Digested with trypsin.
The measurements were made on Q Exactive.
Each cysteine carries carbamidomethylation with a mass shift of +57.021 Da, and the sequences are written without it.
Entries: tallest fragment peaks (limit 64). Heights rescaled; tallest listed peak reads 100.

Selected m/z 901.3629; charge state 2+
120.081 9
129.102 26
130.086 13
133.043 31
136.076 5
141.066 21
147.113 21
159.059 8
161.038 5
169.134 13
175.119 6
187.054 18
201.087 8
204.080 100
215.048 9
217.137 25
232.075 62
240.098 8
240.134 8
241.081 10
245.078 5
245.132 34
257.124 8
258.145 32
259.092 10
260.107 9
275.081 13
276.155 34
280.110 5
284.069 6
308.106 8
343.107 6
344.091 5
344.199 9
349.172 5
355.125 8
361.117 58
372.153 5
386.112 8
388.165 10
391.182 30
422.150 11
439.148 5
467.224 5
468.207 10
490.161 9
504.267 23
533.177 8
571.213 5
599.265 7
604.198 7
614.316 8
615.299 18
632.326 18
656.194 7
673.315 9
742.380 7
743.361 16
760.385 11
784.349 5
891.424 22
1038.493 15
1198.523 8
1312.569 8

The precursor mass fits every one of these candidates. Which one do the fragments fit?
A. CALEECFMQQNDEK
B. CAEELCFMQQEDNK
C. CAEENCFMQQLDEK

C; CAEENCFMQQLDEK. b and y ions matched to peaks: 4 for A, 5 for B and 14 for C.

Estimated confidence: 0.99
Ions assigned: y1 (147.113); y2 (276.155); y3 (391.182); y4 (504.267); y5 (632.326); y6 (760.385); y7 (891.424); y8 (1038.493); y9 (1198.523); y10 (1312.569); b2 (232.075); b3 (361.117); b4 (490.161); b5 (604.198); y1-18 (129.102); y1-17 (130.086); y2-18 (258.145); y5-18 (614.316); y5-17 (615.299); y6-18 (742.380); y6-17 (743.361); b3-18 (343.107); a1 (133.043); a2 (204.080); internal-AE (201.087); internal-EE-18 (241.081); internal-DE (245.078); internal-QQ (257.124); internal-EE (259.092); internal-MQ (260.107); internal-NC (275.081); internal-CF-28 (280.110); internal-CF (308.106); internal-MQQ (388.165); internal-NCF (422.150); internal-CFM (439.148); imm(F) (120.081)